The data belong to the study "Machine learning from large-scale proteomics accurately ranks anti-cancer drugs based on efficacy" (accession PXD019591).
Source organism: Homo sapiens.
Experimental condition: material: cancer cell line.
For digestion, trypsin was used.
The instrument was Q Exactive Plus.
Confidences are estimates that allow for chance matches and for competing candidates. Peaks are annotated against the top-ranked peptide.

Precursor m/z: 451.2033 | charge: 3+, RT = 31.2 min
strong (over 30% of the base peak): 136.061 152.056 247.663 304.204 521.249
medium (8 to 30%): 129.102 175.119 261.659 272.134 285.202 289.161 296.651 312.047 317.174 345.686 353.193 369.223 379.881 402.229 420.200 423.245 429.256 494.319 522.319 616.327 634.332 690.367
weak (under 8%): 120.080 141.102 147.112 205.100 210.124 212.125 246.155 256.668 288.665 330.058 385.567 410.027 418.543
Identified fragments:
- y1 +R, 175.12
- y2 +N, 289.16
- y3 +M, 420.20
- y4 +T, 521.25
- y5 +L, 634.33
- b2 +RK, 285.20
- y2-NH3, 272.13
- y5-H2O, 616.33
- precursor-H3PO4^3, 418.54
Assignment: RKS(ph)S(ph)VLTMNR (very strong, 99%)
Modified residues: phosphorylation on S3 and phosphorylation on S4; Calculated mass: 1350.5880 Da; Bonds covered: 6 of 9; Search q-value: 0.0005; Taxon: Homo sapiens; Observed mass: 1350.588 Da; Stretches of unproven order: R1-K2, S3-V5